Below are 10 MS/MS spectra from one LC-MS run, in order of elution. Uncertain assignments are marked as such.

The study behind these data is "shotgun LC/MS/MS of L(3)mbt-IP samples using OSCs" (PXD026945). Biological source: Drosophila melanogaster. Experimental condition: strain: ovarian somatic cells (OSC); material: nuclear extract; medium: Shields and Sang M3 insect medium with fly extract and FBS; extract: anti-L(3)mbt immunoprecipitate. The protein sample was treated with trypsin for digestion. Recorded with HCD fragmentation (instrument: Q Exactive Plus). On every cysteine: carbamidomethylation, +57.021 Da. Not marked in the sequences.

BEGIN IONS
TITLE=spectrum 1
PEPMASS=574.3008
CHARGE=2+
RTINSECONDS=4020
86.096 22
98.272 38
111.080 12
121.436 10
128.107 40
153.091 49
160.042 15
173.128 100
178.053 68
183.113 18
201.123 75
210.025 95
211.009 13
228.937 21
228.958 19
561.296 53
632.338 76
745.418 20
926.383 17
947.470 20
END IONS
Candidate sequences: {"VTSDLAGLSER": "90%"}
Mods: none; Species: Drosophila melanogaster; Order not fixed by the main ion series: V1-T2, S3-D4, G7-R11
Peaks accounted for: Imm-L/I = 86.096 | a_2 = 173.128 | b_2-H2O = 183.113 | b_2 = 201.123 | y_5 = 561.296 | y_6 = 632.338 | y_7 = 745.418 | y_9 = 947.470

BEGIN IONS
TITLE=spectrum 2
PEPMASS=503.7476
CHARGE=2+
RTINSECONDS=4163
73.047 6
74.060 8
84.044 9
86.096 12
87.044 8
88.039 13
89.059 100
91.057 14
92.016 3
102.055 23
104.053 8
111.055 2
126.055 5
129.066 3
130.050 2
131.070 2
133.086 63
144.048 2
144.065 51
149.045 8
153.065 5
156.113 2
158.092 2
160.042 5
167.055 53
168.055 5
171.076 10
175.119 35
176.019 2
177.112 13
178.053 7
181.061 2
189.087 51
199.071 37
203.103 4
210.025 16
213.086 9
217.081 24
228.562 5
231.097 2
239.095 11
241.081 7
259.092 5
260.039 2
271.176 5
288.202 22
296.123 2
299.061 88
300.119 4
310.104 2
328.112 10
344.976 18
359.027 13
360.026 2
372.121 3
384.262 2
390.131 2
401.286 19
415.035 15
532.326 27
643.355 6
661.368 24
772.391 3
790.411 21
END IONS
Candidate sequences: {"DTEEMLIR": "99%"}
Mods: none; Species: Drosophila melanogaster; Order not fixed by the main ion series: D1-T2
Peaks accounted for: Imm-T = 74.060 | Imm-E-H2O = 84.044 | Imm-L/I = 86.096 | a_1 = 88.039 | Imm-E = 102.055 | Imm-M = 104.053 | y_1-NH3 = 158.092 | y_1 = 175.119 | a_2 = 189.087 | b_2-H2O = 199.071 | b_2 = 217.081 | y_2-NH3 = 271.176 | y_2 = 288.202 | b_3-H2O = 328.112 | internal EEM-H2O = 372.121 | y_3-NH3 = 384.262 | internal EEM = 390.131 | y_3 = 401.286 | y_4 = 532.326 | y_5-H2O = 643.355 | y_5 = 661.368 | y_6 = 790.411

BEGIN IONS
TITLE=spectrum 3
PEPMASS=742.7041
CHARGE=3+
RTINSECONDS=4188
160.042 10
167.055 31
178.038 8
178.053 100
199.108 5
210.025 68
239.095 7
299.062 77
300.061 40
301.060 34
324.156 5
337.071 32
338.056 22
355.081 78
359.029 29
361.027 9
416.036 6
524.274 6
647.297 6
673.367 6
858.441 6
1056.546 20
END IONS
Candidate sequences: {"TSDGKGTPPSLEPTNAAANQAAK": "60%", "something unlisted": "40%"}
Peaks accounted for: b_7(2+) = 324.156 | b_7 = 647.297 | y_7 = 673.367 | y_9 = 858.441 | y_11 = 1056.546

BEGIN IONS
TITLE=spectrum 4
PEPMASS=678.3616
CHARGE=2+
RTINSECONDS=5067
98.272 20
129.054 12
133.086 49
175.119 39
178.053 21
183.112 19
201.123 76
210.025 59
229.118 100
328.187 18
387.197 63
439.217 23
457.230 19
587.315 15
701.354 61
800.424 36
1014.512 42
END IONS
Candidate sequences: {"EVLDVVNSLPDR": "99%"}
Mods: none; Species: Drosophila melanogaster; Order not fixed by the main ion series: E1-V2, S8-L9, P10-D11
Peaks accounted for: y_1 = 175.119 | a_2 = 201.123 | b_2 = 229.118 | internal VLD = 328.187 | y_3 = 387.197 | b_4-H2O = 439.217 | b_4 = 457.230 | y_5 = 587.315 | y_6 = 701.354 | y_7 = 800.424 | y_9 = 1014.512

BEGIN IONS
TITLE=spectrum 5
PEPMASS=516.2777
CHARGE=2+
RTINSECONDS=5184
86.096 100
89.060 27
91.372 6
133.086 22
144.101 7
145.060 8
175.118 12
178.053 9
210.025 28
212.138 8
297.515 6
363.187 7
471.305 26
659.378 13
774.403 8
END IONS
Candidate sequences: {"GSLDSTPAKR": "99%"}
Mods: none; Species: Drosophila melanogaster; Order not fixed by the main ion series: G1-S2, S5-T6, P7-K9
Peaks accounted for: Imm-L/I = 86.096 | b_2 = 145.060 | y_1 = 175.118 | y_4 = 471.305 | y_6 = 659.378 | y_7 = 774.403

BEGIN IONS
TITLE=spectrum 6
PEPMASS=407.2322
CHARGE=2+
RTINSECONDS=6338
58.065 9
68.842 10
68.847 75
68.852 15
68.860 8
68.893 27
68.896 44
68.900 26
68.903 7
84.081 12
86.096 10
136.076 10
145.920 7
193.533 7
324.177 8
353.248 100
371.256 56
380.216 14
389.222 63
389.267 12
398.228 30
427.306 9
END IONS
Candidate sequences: {"KPAQNQK": "60%", "something unlisted": "40%"}
Peaks accounted for: Imm-K-NH3 = 84.081 | y_3 = 389.222 | parent-H2O(2+) = 398.228

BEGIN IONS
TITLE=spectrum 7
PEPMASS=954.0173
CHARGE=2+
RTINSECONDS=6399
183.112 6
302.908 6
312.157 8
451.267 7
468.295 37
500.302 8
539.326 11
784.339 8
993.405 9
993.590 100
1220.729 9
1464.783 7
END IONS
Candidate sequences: {"LSELDENIPLMLAPPVR": "90%"}
Mods: none; Species: Drosophila melanogaster; Order not fixed by the main ion series: L1-L4, D5-E6, N7-I8, P9-L12, P14-R17
Peaks accounted for: b_2-H2O = 183.112 | b_3-H2O = 312.157 | y_4-NH3 = 451.267 | y_4 = 468.295 | y_5 = 539.326 | b_7-NH3 = 784.339 | y_9 = 993.590 | y_11 = 1220.729 | y_13 = 1464.783

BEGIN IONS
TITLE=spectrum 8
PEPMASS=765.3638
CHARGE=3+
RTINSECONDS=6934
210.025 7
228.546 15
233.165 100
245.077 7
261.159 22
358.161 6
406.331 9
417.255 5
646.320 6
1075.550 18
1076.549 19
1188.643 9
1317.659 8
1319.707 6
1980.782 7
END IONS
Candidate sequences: {"LFDDEEDLEITSLQNDRNK": "90%"}
Mods: none; Species: Drosophila melanogaster; Order not fixed by the main ion series: L1-F2, D3-L8, T11-Q14, N15-D16, R17-K19
Peaks accounted for: a_2 = 233.165 | internal DE = 245.077 | b_2 = 261.159 | internal EDL = 358.161 | y_3 = 417.255 | y_5 = 646.320 | y_9 = 1075.550 | y_9 M+1 = 1076.549 | y_10 = 1188.643 | y_11 = 1317.659

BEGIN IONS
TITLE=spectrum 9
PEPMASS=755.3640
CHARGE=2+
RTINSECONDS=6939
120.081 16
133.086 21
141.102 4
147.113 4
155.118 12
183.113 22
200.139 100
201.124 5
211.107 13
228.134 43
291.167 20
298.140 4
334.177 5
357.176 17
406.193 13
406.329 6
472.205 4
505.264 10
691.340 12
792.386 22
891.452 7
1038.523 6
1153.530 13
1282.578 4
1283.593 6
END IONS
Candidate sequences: {"NLEDFVTWVDGSK": "99%"}
Mods: none; Species: Drosophila melanogaster; Order not fixed by the main ion series: N1-L2, G11-S12
Peaks accounted for: Imm-F = 120.081 | y_1 = 147.113 | internal VT-H2O = 183.113 | a_2 = 200.139 | internal VT = 201.124 | b_2-NH3 = 211.107 | b_2 = 228.134 | y_3 = 291.167 | b_3 = 357.176 | y_4 = 406.193 | b_4 = 472.205 | y_5 = 505.264 | y_6 = 691.340 | y_7 = 792.386 | y_8 = 891.452 | y_9 = 1038.523 | y_11 = 1282.578

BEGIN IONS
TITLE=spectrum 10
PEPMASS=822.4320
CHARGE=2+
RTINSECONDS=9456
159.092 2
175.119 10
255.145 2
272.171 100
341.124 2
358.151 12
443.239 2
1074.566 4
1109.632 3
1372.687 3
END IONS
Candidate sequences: {"WGNIVDVVVM[Oxidation]KDPR": "90%"}
Mods: oxidation on M10; Order not fixed by the main ion series: W1-N3, I4-V5, D6-D12
Peaks accounted for: Imm-W = 159.092 | y_1 = 175.119 | y_2-NH3 = 255.145 | y_2 = 272.171 | b_3-NH3 = 341.124 | b_3 = 358.151 | y_9 = 1074.566 | y_10-CH4SO = 1109.632 | b_12 = 1372.687